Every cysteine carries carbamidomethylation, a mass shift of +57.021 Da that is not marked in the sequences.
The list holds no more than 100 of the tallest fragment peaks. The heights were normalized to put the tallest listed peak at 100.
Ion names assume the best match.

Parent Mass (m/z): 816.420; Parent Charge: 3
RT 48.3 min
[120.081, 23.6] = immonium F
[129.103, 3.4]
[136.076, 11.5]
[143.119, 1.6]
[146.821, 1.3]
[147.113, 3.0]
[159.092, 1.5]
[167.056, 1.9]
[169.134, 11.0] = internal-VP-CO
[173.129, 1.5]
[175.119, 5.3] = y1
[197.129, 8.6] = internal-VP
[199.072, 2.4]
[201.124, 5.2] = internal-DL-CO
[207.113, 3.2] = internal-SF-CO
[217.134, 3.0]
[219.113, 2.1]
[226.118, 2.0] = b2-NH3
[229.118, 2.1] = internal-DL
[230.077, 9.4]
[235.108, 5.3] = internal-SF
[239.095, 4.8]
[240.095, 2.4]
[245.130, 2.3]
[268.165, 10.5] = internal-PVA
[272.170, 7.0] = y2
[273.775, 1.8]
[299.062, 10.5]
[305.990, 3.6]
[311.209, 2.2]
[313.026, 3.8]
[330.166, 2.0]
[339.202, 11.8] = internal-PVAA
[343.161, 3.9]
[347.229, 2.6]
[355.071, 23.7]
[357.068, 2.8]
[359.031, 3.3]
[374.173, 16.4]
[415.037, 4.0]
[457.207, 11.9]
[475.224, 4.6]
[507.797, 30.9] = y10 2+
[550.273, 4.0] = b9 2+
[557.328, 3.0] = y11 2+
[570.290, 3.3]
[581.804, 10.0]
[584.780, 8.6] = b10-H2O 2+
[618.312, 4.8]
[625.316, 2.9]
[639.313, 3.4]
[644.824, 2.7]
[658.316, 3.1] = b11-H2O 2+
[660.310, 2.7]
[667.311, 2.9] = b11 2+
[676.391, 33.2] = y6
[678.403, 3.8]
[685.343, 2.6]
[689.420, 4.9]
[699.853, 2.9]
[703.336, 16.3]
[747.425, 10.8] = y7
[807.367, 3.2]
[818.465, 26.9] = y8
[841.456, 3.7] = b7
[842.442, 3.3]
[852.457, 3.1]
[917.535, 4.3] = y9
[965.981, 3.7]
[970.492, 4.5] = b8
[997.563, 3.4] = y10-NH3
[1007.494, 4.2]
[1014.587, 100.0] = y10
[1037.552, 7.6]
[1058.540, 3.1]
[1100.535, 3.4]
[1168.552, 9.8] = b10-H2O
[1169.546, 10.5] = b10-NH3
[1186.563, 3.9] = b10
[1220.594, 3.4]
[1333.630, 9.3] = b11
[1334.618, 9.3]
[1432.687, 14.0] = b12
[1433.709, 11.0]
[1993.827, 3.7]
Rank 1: NKEIQDLEESFVPVAAPLGHPR with an M+1 precursor
Assignment confidence: 90%
Modifications: none; Formula: C109H172N30O34; Calculated mass: 2445.2652 Da; Explained intensity: 59%; Order taken from the database: N1-L7, P17-H20

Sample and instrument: Derived from Homo sapiens. Cleaved with trypsin. Precursors were fragmented using HCD.